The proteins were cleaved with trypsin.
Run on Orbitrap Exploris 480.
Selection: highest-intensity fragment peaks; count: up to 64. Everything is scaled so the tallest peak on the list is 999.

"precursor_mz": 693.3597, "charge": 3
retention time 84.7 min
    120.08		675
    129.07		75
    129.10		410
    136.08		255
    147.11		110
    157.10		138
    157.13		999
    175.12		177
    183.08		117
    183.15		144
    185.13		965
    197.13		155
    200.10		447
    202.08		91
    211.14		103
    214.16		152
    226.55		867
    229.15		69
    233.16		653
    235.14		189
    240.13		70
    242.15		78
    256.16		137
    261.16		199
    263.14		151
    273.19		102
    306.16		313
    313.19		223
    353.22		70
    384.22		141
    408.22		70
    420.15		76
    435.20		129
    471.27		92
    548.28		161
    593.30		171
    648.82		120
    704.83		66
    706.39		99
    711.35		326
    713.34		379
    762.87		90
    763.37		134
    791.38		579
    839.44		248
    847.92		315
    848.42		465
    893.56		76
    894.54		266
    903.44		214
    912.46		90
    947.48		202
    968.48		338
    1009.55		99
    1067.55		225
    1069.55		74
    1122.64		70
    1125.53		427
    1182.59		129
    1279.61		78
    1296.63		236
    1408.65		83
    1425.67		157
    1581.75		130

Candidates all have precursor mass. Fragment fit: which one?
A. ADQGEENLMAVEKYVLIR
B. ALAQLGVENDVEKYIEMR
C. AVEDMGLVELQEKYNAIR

B, sequence ALAQLGVENDVEKYIEMR.

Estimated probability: 0.99
Explained peaks: 129.10 (int. GV-28) | 136.08 (Y immonium) | 157.10 (int. GV) | 157.13 (a2) | 175.12 (y1) | 185.13 (b2) | 200.10 (int. AQ) | 214.16 (int. QL-28) | 242.15 (int. QL) | 256.16 (b3) | 306.16 (y2) | 313.19 (int. LAQ) | 384.22 (b4) | 435.20 (y3) | 548.28 (y4) | 648.82 (y10^2) | 704.83 (y11-17^2) | 711.35 (y5) | 713.34 (y11^2) | 762.87 (y12^2) | 763.37 (y12^2 M+1) | 791.38 (y13^2) | 839.44 (y6) | 847.92 (y14^2) | 848.42 (y14^2 M+1) | 903.44 (y15-17^2) | 947.48 (y16^2) | 968.48 (y7) | 1067.55 (y8) | 1182.59 (y9) | 1279.61 (y10-17) | 1296.63 (y10) | 1408.65 (y11-17) | 1425.67 (y11) | 1581.75 (y13)